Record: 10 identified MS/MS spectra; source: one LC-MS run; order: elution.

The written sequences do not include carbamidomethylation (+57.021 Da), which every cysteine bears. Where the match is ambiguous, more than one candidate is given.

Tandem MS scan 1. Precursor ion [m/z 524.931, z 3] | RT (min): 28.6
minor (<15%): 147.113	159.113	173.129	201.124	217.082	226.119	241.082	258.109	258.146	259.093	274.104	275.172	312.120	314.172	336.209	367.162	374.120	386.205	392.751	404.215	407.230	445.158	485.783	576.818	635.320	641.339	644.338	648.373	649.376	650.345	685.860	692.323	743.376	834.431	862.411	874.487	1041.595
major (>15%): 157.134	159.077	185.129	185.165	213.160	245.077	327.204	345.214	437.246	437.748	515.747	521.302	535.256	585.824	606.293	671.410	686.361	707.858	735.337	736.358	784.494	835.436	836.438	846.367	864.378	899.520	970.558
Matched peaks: y1 at 147.113, y3 at 345.214, y6 at 671.410, y6++ at 336.209, y7 at 784.494, y7++ at 392.751, y8 at 899.520, y9 at 970.558, y9++ at 485.783, y10 at 1041.595, y10++ at 521.302, y11++ at 585.824, y12++ at 650.345, y13++ at 707.858, y14++ at 743.376, b2 at 159.077, b3 at 274.104, y3-H2O at 327.204, y11-H2O++ at 576.818, y12-H2O++ at 641.339, internal-AAD at 258.109, internal-DEE at 374.120, internal-ADEE at 445.158
Top candidate: SADEEAADLPTKPTK
Estimated confidence: 0.99
Likely also present: ALEEAMEQK [z=2] - b2 at 185.129, y2 at 275.172, b3 at 314.172, y3 at 404.215, y4 at 535.256, y5 at 606.293, y6 at 735.337, y7 at 864.378

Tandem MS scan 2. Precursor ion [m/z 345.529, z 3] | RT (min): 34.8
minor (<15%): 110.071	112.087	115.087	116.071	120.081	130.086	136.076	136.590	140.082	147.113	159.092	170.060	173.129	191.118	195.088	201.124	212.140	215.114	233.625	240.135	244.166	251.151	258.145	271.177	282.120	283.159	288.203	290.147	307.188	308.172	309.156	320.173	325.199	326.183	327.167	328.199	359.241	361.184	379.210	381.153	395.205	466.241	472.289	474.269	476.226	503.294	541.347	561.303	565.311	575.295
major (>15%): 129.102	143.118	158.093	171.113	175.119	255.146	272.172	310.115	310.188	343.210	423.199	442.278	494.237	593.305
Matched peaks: y1 at 175.119, y2 at 290.147, b3 at 361.184, b4 at 474.269, b5 at 561.303, y1-NH3 at 158.093, y7-H2O++ at 379.210, immonium R-NH3 at 112.087
Top candidate: KMTLSLADR
Estimated confidence: 0.98

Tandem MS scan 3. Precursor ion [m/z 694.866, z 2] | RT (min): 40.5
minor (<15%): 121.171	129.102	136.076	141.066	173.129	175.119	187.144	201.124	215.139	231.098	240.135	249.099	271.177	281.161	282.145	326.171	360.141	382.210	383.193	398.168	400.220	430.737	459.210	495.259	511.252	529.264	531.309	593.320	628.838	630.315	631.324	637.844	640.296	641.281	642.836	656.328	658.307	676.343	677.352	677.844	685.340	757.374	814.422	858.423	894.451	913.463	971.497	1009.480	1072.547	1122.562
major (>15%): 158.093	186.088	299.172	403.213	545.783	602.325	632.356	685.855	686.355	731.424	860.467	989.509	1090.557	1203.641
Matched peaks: y1 at 175.119, y3 at 403.213, y4 at 531.309, y5 at 632.356, y6 at 731.424, y7 at 860.467, y7++ at 430.737, y8 at 989.509, y8++ at 495.259, y9 at 1090.557, y9++ at 545.783, y10 at 1203.641, y10++ at 602.325, y11++ at 637.844, b2 at 186.088, b3 at 299.172, b4 at 400.220, b5 at 529.264, b6 at 658.307, b7 at 757.374, b8 at 858.423, y8-H2O at 971.497, y9-H2O at 1072.547, y10-H2O++ at 593.320, y11-H2O++ at 628.838, b3-H2O at 281.161, b3-NH3 at 282.145, b4-H2O at 382.210, b4-NH3 at 383.193, b5-H2O at 511.252, b6-H2O at 640.296, b6-NH3 at 641.281, a2 at 158.093, a3 at 271.177, a6 at 630.315, p-H2O++ at 685.855, p-NH3++ at 686.355, internal-VT-CO at 173.129, internal-LT-CO at 187.144, internal-VT at 201.124, internal-LT at 215.139, internal-TE at 231.098, internal-TEE at 360.141, internal-TEEV at 459.210
Top candidate: NALTEEVTKPMR
Estimated confidence: 0.99

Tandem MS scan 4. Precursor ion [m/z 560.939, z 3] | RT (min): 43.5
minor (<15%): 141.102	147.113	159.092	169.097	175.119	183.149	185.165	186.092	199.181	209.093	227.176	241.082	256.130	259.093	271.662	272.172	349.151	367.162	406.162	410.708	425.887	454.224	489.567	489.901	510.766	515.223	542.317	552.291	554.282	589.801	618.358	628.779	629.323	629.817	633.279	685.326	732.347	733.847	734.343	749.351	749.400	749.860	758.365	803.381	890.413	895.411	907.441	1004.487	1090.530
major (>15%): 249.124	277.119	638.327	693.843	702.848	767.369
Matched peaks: y1 at 175.119, y2 at 272.172, y4 at 542.317, y4++ at 271.662, y6++ at 410.708, y7 at 907.441, y7++ at 454.224, y8++ at 510.766, y9++ at 554.282, y10++ at 589.801, y11++ at 638.327, y11+++ at 425.887, y12++ at 702.848, y13++ at 767.369, b2 at 277.119, b3 at 406.162, y6-NH3 at 803.381, y7-NH3 at 890.413, y9-NH3 at 1090.530, y11-H2O++ at 629.323, y11-NH3++ at 629.817, y12-H2O++ at 693.843, y13-H2O++ at 758.365, a2 at 249.124, internal-PA-CO at 141.102, internal-PA at 169.097, internal-EE-H2O at 241.082, internal-PAS at 256.130, internal-EE at 259.093
Top candidate: FEEPASLSYDNRPR
Estimated confidence: 0.99

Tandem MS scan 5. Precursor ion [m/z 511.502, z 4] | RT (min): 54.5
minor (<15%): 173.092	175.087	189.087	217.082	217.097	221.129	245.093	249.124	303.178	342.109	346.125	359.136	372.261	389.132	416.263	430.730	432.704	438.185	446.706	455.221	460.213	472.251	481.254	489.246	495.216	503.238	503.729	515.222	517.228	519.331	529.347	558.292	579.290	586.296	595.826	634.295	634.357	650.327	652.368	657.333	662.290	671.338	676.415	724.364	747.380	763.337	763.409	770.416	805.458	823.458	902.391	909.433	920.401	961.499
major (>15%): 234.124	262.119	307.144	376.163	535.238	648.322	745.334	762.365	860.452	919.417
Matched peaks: y3 at 372.261, y4 at 519.331, y5 at 634.357, y7 at 860.452, y7++ at 430.730, y8 at 961.499, y8++ at 481.254, b5 at 515.222, b6 at 662.290, b7 at 763.337, y8-H2O++ at 472.251, y10-H2O++ at 558.292, b7-H2O at 745.334, b8-H2O++ at 446.706, a6 at 634.295
Top candidate: REDGGFTFTATPEDFPKK
Estimated confidence: 0.99
Likely also present: NFNLPMCK [z=2] - b2 at 262.119, y2 at 307.144, b3 at 376.163, y3 at 438.185, b4 at 489.246, y4 at 535.238, b5 at 586.296, y5 at 648.322, y6 at 762.365, y7 at 909.433

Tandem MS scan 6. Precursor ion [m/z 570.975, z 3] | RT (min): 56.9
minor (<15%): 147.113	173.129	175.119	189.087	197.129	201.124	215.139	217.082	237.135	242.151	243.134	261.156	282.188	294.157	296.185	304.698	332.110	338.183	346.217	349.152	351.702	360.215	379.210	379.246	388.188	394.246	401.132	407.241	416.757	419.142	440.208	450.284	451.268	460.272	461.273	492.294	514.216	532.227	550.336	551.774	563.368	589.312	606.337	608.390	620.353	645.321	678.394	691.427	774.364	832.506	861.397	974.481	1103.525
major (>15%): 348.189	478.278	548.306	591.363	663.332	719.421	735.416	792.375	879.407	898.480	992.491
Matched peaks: y1 at 147.113, y2 at 261.156, y3 at 348.189, y4 at 461.273, y5 at 548.306, y6 at 663.332, y7 at 792.375, y8 at 879.407, y8++ at 440.208, y9 at 992.491, b2 at 237.135, b3 at 294.157, b4 at 407.241, b5 at 478.278, b6 at 591.363, b6++ at 296.185, b7 at 719.421, b7++ at 360.215, b8 at 832.506, b8++ at 416.757, b9++ at 460.272, y6-H2O at 645.321, y7-H2O at 774.364, y8-H2O at 861.397, y9-H2O at 974.481, y10-NH3 at 1103.525, y10-H2O++ at 551.774, b7-NH3++ at 351.702, b9-H2O++ at 451.268, a4 at 379.246, a5 at 450.284, a6 at 563.368, a7 at 691.427, internal-IS-CO at 173.129, internal-SE-CO at 189.087, internal-IS at 201.124, internal-SE at 217.082, internal-LQ at 242.151, internal-SED at 332.110, internal-HGLA at 379.210, internal-SEDS at 419.142
Top candidate: VHGLALQISEDSLSNK
Estimated confidence: 0.99
Likely also present: ELYGQVLYR [z=2] - y1 at 175.119, b2 at 243.134, y2 at 338.183, y4 at 550.336, y5 at 678.394, y6 at 735.416, y7 at 898.480

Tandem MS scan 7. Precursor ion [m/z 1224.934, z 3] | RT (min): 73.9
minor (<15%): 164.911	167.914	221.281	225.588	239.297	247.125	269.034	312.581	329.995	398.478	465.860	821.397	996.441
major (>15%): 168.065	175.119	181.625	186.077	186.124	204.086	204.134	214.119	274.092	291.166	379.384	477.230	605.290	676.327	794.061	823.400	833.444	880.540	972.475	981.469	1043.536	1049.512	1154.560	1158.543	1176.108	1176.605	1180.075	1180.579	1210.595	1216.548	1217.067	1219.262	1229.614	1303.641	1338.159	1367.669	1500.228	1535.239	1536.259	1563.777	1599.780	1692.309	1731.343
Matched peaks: y2 at 204.134, y3 at 291.166, y5 at 477.230, y7 at 605.290, y8 at 676.327, y9 at 823.400, y11 at 981.469, y25++ at 1158.543, b2 at 214.119, b24++ at 1180.075, b25++ at 1229.614, b27-NH3++ at 1338.159, a2 at 186.124, p-NH3+++ at 1219.262, b24++ 13C at 1180.579
Top candidate: NVLSDSRPASSSRPGASTATTISDVFSGTFAGAGESGK
Estimated confidence: 0.90

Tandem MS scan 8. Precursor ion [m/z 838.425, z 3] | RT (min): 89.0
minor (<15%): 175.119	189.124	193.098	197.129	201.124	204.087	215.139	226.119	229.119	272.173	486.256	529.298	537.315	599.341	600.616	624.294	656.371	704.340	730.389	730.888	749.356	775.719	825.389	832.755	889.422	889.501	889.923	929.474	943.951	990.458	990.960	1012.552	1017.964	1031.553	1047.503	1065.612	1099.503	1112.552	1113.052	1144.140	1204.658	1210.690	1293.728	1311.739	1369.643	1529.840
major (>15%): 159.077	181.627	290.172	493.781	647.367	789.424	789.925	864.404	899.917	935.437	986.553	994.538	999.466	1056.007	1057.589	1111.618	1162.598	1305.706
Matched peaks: y2 at 189.124, y3 at 290.172, b12 at 1369.643, b13++ at 749.356, b15++ at 864.404, b16++ at 899.917, b17++ at 935.437, b18++ at 999.466, b19++ at 1056.007, b20++ at 1112.552, b18-H2O++ at 990.458, b18-NH3++ at 990.960, b19-NH3++ at 1047.503, a2 at 193.098, p-NH3+++ at 832.755, b20++ 13C at 1113.052
Top candidate: GYPAHTEEDKQIQTEAAQLLTGL
Estimated confidence: 0.90
Likely also present: VETGVLKPGMVVTFAPVNVTTEVK [z=3] - b2 at 229.119, b5 at 486.256, b6 at 599.341, y8 at 889.501, y9 at 986.553, b10 at 1012.552, y10 at 1057.589, b11 at 1111.618, y11 at 1204.658, b12 at 1210.690, y12 at 1305.706, b13 at 1311.739, b15 at 1529.840

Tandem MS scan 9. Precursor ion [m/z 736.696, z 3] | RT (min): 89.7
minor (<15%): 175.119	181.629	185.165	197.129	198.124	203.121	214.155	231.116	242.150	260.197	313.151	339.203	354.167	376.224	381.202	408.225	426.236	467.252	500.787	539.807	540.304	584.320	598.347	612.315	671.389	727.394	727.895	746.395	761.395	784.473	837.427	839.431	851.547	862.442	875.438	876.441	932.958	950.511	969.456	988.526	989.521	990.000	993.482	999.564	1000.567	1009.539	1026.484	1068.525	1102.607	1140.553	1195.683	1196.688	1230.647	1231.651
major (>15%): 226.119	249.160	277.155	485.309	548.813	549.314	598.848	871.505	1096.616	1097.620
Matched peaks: y1 at 175.119, y6 at 761.395, y6++ at 381.202, y7 at 862.442, y8 at 993.482, y9 at 1140.553, b9 at 969.456, b10 at 1068.525, a2 at 185.165
Top candidate: VINEPGETEVFMTPQDFVR
Estimated confidence: 0.90
Likely also present: LYVPQSLWPQIK [z=2] - y2 at 260.197, b2 at 277.155, b3 at 376.224, y4 at 485.309, y5 at 671.389, y6 at 784.473, y7 at 871.505, y8 at 999.564, y9 at 1096.616, y10 at 1195.683

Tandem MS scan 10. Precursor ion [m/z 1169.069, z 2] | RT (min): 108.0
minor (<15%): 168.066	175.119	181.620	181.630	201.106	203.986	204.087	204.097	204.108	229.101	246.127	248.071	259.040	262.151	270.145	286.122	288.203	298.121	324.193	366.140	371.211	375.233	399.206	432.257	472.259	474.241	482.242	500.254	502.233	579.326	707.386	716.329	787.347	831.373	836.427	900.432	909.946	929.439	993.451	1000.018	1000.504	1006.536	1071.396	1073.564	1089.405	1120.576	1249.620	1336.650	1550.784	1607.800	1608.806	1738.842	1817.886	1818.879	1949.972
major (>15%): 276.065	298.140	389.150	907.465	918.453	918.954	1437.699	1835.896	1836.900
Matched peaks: y1 at 175.119, y2 at 262.151, y3 at 375.233, y4 at 432.257, y5 at 579.326, y6 at 707.386, y7 at 836.427, y8 at 907.465, y9 at 1006.536, y10 at 1120.576, y11 at 1249.620, y12 at 1336.650, y13 at 1437.699, y14 at 1550.784, y15 at 1607.800, y16 at 1738.842, y17 at 1835.896, y17++ at 918.453, b2 at 276.065, b3 at 389.150, b4 at 502.233, b7 at 787.347, b8 at 900.432, y17-H2O at 1817.886, y17-NH3 at 1818.879, y17-NH3++ at 909.946, a2 at 248.071, a4 at 474.241, internal-PM-CO at 201.106, internal-PM at 229.101, internal-PMG at 286.122, internal-IPMG at 399.206, internal-PMGIT at 500.254, y17++ 13C at 918.954, y15 13C at 1608.806, y17 13C at 1836.900
Top candidate: DCLIPMGITSENVAEQFGISR
Estimated confidence: 0.99

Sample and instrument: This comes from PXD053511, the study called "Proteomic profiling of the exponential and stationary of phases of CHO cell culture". Material from Cricetulus griseus was analysed. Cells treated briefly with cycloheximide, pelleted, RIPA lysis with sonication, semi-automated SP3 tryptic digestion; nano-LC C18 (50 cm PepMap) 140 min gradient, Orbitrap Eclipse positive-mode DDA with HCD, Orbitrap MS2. Digestion protease: trypsin. Acquired on Orbitrap Eclipse with HCD.